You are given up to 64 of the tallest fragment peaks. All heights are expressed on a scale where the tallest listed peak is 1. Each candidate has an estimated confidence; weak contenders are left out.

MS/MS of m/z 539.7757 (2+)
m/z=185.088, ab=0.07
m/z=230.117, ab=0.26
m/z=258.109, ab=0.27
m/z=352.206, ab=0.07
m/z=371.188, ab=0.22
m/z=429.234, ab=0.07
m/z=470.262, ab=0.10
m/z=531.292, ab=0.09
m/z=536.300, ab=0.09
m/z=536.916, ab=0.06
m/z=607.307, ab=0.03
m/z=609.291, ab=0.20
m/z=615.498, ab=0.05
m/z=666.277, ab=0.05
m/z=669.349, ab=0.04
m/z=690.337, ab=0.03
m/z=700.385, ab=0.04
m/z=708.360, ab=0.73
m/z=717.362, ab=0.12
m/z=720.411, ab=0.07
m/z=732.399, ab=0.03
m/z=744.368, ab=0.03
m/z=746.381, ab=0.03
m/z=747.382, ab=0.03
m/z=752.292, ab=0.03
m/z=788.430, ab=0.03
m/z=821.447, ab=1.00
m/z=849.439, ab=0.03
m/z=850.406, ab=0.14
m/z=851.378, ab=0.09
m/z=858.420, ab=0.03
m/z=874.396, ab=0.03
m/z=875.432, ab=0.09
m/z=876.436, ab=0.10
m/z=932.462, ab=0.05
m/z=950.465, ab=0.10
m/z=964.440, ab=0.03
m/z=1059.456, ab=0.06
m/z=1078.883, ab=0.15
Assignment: EQITAM(ox)NKK
Confidence: 99%
Modifications: oxidation on M6
Monoisotopic mass: 1077.5488 Da
Precursor mass error: -11.1 ppm
Cleavages seen: 6 of 8
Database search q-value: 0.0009
Ion assignments:
m/z=185.088, ab=0.07, label=none
m/z=230.117, ab=0.26, label=a2
m/z=258.109, ab=0.27, label=b2
m/z=352.206, ab=0.07, label=none
m/z=371.188, ab=0.22, label=b3
m/z=429.234, ab=0.07, label=none
m/z=470.262, ab=0.10, label=none
m/z=531.292, ab=0.09, label=none
m/z=536.300, ab=0.09, label=y4
m/z=536.916, ab=0.06, label=none
m/z=607.307, ab=0.03, label=y5
m/z=609.291, ab=0.20, label=none
m/z=615.498, ab=0.05, label=none
m/z=666.277, ab=0.05, label=none
m/z=669.349, ab=0.04, label=none
m/z=690.337, ab=0.03, label=b6
m/z=700.385, ab=0.04, label=none
m/z=708.360, ab=0.73, label=y6
m/z=717.362, ab=0.12, label=none
m/z=720.411, ab=0.07, label=none
m/z=732.399, ab=0.03, label=none
m/z=744.368, ab=0.03, label=none
m/z=746.381, ab=0.03, label=none
m/z=747.382, ab=0.03, label=none
m/z=752.292, ab=0.03, label=none
m/z=788.430, ab=0.03, label=none
m/z=821.447, ab=1.00, label=y7
m/z=849.439, ab=0.03, label=none
m/z=850.406, ab=0.14, label=none
m/z=851.378, ab=0.09, label=none
m/z=858.420, ab=0.03, label=none
m/z=874.396, ab=0.03, label=none
m/z=875.432, ab=0.09, label=none
m/z=876.436, ab=0.10, label=none
m/z=932.462, ab=0.05, label=b8
m/z=950.465, ab=0.10, label=none
m/z=964.440, ab=0.03, label=none
m/z=1059.456, ab=0.06, label=none
m/z=1078.883, ab=0.15, label=none

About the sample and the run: The sample material stems from Klebsiella pneumoniae subsp. pneumoniae KP5-1. Enzyme used for proteolysis: trypsin. MS/MS acquired on TripleTOF 5600.